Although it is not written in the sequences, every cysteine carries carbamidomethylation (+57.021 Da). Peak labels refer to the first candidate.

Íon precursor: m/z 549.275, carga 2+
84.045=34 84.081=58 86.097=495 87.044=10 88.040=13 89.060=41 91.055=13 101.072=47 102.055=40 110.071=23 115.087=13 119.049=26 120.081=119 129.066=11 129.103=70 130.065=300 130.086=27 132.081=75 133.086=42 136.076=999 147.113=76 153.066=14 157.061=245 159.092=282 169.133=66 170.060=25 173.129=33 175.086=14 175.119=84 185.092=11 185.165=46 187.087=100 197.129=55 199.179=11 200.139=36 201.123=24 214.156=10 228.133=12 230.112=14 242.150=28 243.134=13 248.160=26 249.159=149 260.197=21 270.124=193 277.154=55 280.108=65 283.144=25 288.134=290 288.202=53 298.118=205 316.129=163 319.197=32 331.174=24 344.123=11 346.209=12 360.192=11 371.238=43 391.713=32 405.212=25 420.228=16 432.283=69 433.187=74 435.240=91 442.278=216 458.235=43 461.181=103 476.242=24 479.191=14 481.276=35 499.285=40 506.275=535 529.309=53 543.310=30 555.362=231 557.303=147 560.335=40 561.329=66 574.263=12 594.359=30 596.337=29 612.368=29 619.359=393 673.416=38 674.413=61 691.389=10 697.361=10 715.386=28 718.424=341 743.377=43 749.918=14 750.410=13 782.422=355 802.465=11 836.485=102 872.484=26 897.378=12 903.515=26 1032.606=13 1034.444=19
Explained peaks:
m/z 175.119: y1+ +R
m/z 288.202: y2+ +L
m/z 435.240: y3+ +M(+15.99)
m/z 506.275: y4+ +A
m/z 619.359: y5+ +L
m/z 782.422: y6+ +Y
m/z 391.713: y6++
m/z 316.129: b2+ +EW
m/z 479.191: b3+ +Y
m/z 371.238: y3-CH4SO+
m/z 442.278: y4-CH4SO+
m/z 555.362: y5-CH4SO+
m/z 718.424: y6-CH4SO+
m/z 476.242: y7-NH3++
m/z 298.118: b2-H2O+
m/z 461.181: b3-H2O+
m/z 574.263: b4-H2O+
m/z 102.055: a1+
m/z 288.134: a2+
m/z 249.159: int. YL-CO
m/z 277.154: int. YL
m/z 84.045: imm. E-H2O
m/z 86.097: imm. L/I
m/z 136.076: imm. Y
m/z 159.092: imm. W
Sequence: EWYLAM(+15.99)LR, probability 99%
Chemical formula: C51H76N12O13S
Calculated mass: 1096.5376 Da
Matched intensity: 61%
Bond coverage: 6 of 7
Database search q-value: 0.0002
Observed mass: 1096.535 Da

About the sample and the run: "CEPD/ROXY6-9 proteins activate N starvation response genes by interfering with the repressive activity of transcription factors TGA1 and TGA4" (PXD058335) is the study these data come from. The material is from Arabidopsis thaliana. Conditions of this sample: strain: Col-0; material: root; treatment: biotin 150 µM, 1 h; extract: streptavidin pull-down of biotinylated proteins. Peptides were generated by digestion with trypsin. Run on Q Exactive HF. Multiply charged fragments may be listed at their singly charged m/z, since the data were charge-deconvoluted.